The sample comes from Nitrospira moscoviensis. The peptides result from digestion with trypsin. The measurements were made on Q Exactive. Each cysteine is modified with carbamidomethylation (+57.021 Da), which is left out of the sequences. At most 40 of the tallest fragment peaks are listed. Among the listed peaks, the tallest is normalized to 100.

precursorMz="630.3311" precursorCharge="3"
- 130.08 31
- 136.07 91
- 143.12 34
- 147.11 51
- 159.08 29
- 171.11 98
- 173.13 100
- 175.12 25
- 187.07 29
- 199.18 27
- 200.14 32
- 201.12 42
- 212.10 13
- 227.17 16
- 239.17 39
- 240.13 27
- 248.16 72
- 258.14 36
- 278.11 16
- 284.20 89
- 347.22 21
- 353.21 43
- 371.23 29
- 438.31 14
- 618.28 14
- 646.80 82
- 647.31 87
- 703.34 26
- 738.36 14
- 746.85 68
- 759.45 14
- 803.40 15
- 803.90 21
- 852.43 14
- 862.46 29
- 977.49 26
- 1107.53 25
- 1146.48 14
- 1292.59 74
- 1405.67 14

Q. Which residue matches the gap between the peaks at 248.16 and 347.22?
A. Taking the difference yields 99.06, in agreement with valine (V), residue mass 99.07.

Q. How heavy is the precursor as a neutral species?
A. 1887.971 Da, calculated as (m/z − 1.00728) × 3.

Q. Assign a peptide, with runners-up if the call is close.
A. IGLLSIGEEDSKGNEVTK, very strong

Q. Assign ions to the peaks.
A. [(147.11, "y1"), (248.16, "y2"), (347.22, "y3"), (862.46, "y8"), (977.49, "y9"), (618.28, "y11^2+"), (1292.59, "y12"), (646.80, "y12^2+"), (1405.67, "y13"), (703.34, "y13^2+"), (746.85, "y14^2+"), (803.40, "y15^2+"), (171.11, "b2"), (284.20, "b3"), (130.08, "y1-NH3"), (143.12, "a2"), (159.08, "int. GE-CO"), (173.13, "int. LS-CO"), (187.07, "int. GE"), (199.18, "int. LL-CO"), (201.12, "int. LS"), (227.17, "int. LL"), (240.13, "int. SIG-H2O"), (258.14, "int. SIG"), (371.23, "int. GLLS"), (803.90, "y15^2+ isotope")]

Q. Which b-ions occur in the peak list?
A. b2 and b3.

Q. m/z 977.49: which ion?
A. The peak at m/z 977.49 belongs to y9, i.e. the last 9 residues (DSKGNEVTK), charge 1+.